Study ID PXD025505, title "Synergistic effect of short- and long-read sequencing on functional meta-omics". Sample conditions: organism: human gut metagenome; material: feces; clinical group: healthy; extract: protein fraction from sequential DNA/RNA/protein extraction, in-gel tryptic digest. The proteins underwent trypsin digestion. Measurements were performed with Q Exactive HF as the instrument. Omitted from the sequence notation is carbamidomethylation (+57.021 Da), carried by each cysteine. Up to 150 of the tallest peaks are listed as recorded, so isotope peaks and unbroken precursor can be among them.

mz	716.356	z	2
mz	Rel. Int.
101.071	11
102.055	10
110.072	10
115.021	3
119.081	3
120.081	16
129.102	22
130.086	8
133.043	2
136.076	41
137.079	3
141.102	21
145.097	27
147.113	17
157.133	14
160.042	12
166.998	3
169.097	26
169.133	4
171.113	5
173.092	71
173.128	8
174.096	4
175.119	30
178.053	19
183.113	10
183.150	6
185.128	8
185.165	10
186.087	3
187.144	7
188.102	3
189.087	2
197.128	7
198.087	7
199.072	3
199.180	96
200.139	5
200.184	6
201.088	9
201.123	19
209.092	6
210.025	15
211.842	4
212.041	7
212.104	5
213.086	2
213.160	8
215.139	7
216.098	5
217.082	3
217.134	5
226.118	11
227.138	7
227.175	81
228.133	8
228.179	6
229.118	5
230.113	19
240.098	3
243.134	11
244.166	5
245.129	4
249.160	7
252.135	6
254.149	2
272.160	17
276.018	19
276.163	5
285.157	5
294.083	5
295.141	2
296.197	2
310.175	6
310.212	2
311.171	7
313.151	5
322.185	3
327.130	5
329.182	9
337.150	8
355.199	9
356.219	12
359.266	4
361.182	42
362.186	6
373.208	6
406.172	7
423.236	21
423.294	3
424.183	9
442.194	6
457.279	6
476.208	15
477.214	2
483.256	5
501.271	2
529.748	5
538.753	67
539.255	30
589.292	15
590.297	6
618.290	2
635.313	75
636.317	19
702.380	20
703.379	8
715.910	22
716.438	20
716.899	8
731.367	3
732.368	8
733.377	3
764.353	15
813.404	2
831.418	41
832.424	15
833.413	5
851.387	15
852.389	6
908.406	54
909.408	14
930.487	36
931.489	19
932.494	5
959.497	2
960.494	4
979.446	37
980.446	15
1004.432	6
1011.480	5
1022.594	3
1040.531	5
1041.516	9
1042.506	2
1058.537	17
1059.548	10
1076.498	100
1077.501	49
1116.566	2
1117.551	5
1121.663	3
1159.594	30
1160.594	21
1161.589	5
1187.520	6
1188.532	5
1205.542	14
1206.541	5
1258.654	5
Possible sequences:
1. LLEPAGSEPDFTR: 0.90
Elemental formula: C63H98N16O22; Calculated mass: 1430.7042 Da; Intensity explained: 46%
Annotated peaks: imm. E (102.055), imm. F (120.081), internal PA-CO (141.102), internal PA (169.097), y1 (175.119), internal SE-CO (189.087), internal AGS-H2O (198.087), internal SE-H2O (199.072), a2 (199.180), a2 M+1 (200.184), internal PD (213.086), internal LE-CO (215.139), internal AGS (216.098), internal SE (217.082), internal PAG (226.118), b2 (227.175), b2 M+1 (228.179), internal LE (243.134), y2 (276.163), internal PAGS (313.151), b3 (356.219), y3 (423.236), internal PAGSE (442.194), y10-H2O²⁺ (529.748), y10²⁺ (538.753), y10²⁺ M+1 (539.255), y5-NH3 (618.290), y5 (635.313), y5 M+1 (636.317), y6 (764.353), y7 (851.387), y7 M+1 (852.389), y8 (908.406), y8 M+1 (909.408), y9 (979.446), y9 M+1 (980.446), y10 (1076.498), y10 M+1 (1077.501), y11-H2O (1187.520), y11-H2O M+1 (1188.532), y11 (1205.542), y11 M+1 (1206.541)